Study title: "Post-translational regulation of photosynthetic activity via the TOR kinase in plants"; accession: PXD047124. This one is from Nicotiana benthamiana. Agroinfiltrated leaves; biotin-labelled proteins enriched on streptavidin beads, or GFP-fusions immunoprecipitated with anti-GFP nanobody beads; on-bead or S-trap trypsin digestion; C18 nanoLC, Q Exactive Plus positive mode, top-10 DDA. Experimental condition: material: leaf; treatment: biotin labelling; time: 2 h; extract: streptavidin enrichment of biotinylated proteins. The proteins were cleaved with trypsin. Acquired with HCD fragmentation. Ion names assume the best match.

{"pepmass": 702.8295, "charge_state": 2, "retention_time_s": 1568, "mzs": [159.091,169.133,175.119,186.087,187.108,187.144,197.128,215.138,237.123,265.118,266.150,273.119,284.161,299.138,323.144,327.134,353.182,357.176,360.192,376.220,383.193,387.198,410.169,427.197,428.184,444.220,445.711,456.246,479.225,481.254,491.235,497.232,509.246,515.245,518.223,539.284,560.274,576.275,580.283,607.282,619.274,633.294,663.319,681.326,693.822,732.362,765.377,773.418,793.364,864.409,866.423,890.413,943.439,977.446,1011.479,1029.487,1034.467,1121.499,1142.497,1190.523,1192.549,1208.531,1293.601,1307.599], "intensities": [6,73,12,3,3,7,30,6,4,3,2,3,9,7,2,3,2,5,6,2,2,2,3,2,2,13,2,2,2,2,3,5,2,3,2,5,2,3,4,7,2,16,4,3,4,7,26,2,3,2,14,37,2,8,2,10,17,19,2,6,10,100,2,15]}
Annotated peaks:
- y1, 175.12
- y3, 387.20
- y4, 444.22
- y5, 607.28
- y6, 793.36
- y7, 890.41
- y7^2, 445.71
- y8, 977.45
- y9, 1034.47
- y10, 1121.50
- y11, 1208.53
- y12, 1307.60
- b2, 197.13
- b3, 284.16
- b6, 515.25
- y2-NH3, 273.12
- y4-NH3, 427.20
- y11-H2O, 1190.52
- b3-H2O, 266.15
- b4-H2O, 353.18
- b6-H2O, 497.23
- a2, 169.13
- precursor-H2O^2, 693.82
- internal VS, 187.11
- imm. W, 159.09
Putative peptide: PVSSGSPWYGPDR (99%)
Calculated monoisotopic mass: 1403.6470 Da
Mass error: -1.8 ppm
Bond coverage: 11 of 12
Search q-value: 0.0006
Precursor neutral mass: 1403.644 Da
Order not shown by the fragments: P11-D12